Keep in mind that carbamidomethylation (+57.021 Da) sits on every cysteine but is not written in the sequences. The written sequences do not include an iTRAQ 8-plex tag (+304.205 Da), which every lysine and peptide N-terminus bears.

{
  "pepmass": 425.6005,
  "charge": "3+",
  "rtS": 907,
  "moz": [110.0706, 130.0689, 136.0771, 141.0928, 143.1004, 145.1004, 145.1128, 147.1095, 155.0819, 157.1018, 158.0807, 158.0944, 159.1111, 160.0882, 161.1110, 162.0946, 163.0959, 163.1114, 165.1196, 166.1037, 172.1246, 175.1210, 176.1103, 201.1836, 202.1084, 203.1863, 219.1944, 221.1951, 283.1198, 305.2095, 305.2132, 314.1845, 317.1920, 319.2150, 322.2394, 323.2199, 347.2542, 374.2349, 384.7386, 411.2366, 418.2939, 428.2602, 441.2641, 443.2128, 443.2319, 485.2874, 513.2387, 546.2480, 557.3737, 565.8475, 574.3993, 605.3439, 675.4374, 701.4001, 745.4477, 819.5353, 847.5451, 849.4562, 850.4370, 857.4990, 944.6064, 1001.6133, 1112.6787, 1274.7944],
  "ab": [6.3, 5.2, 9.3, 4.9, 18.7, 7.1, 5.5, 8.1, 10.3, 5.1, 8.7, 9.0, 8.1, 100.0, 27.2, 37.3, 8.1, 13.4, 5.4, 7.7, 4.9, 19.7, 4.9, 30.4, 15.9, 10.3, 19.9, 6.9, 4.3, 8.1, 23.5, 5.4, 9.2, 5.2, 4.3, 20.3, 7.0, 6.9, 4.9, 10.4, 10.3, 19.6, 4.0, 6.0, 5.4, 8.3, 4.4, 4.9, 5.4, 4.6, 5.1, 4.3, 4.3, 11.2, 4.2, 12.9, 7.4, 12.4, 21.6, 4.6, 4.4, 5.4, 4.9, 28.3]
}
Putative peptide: LRSSVPGVR
Match probability: 98%
Molecular formula: C48[13C]7H99N18[15N]O15; Bonds covered: 6 of 8; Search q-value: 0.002; Source protein: Vimentin (Vim, P20152); Position in protein: 70-78; Measured neutral mass: 1273.780 Da
Ion assignments: 158.0944 y1-NH3+; 175.1210 y1+; 305.2132 cleaved tag; 314.1845 y3-NH3+; 411.2366 y4-NH3+; 418.2939 b1+; 428.2602 y4+; 557.3737 b2-NH3+; 574.3993 b2+; 701.4001 y7+; 819.5353 a5+; 847.5451 b5+; 857.4990 y8+; 944.6064 b6+; 1001.6133 b7+; 1274.7944 precursor+

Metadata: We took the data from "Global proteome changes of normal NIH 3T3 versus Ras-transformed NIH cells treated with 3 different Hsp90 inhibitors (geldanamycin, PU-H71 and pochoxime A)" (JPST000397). Sample species: Mus musculus. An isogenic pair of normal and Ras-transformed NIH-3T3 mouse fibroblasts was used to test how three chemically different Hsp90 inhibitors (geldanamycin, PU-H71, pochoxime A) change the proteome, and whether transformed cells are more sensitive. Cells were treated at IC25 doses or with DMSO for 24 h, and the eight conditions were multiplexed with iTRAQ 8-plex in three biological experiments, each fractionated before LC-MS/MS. Sample details: material: cultured fibroblast cells; time: 24 h treatment; medium: DMEM with 10% fetal bovine serum; mixed in run: normal NIH-3T3 and Ras-transformed NIH-3T3 cells treated with vehicle (DMSO), geldanamycin, PU-H71 or pochoxime A. Enzyme used for proteolysis: trypsin. The experiment used TripleTOF 5600 as its mass spectrometer.